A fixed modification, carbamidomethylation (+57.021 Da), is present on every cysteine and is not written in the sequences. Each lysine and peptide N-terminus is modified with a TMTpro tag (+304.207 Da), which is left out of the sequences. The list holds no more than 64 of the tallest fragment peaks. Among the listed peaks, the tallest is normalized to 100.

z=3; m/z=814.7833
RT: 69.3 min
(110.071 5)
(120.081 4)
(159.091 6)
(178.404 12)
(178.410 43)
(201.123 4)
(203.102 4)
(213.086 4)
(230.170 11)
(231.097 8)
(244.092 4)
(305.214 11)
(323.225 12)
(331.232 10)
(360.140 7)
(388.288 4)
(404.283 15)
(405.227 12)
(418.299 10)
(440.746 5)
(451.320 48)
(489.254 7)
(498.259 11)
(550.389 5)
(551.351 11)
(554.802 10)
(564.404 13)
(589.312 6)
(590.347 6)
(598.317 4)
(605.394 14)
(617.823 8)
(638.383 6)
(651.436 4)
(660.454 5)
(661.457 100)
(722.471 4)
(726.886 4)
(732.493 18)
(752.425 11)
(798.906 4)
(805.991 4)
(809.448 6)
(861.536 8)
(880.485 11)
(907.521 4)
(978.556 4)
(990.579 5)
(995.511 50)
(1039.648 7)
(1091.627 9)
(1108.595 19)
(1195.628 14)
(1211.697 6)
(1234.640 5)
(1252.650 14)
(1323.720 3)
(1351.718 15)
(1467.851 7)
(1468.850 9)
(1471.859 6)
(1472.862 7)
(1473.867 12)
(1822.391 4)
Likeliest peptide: VFSNGADLSGVTEEAPLK, almost certain, 99%
Formula: C96[13C]14H178N22[15N]4O35; Theoretical neutral mass: 2441.3299 Da; Mass error: -0.7 ppm; Matched intensity: 61%; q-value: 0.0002; Protein match: Alpha-1-antitrypsin (SERPINA1, P01009); Residues: 335-352; Organism: Homo sapiens; Order not shown by the fragments: none
Annotation:
- 120.081: imm. F
- 201.123: int(LS)
- 203.102: int(TE-CO)
- 213.086: int(TE-H2O)
- 231.097: int(TE)
- 244.092: int(GAD)
- 305.214: intact tag
- 331.232: y3++
- 360.140: int(TEE)
- 404.283: b1+
- 451.320: y1+
- 551.351: b2+
- 564.404: y2+
- 638.383: b3+
- 661.457: y3+
- 732.493: y4+
- 752.425: b4+
- 809.448: b5+
- 861.536: y5+
- 880.485: b6+
- 990.579: y6+
- 995.511: b7+
- 1091.627: y7+
- 1108.595: b8+
- 1195.628: b9+
- 1234.640: b10-H2O+
- 1252.650: b10+
- 1323.720: a11+
- 1351.718: b11+

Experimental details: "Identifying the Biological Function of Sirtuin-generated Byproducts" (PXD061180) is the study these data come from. Taxon: Homo sapiens. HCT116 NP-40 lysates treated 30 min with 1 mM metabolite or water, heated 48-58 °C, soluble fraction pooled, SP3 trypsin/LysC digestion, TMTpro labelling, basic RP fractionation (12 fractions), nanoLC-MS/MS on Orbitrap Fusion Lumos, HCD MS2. Recorded for this sample: strain: HCT116; material: cell lysate; extract: soluble fraction after 48-58 °C heat gradient; multiplexed treatments: water control, O-acetyl-ADP-ribose, ADP-ribose, nicotinamide, NAD, AMP (1 mM each). The digestion used trypsin. Acquired on Orbitrap Fusion Lumos with HCD.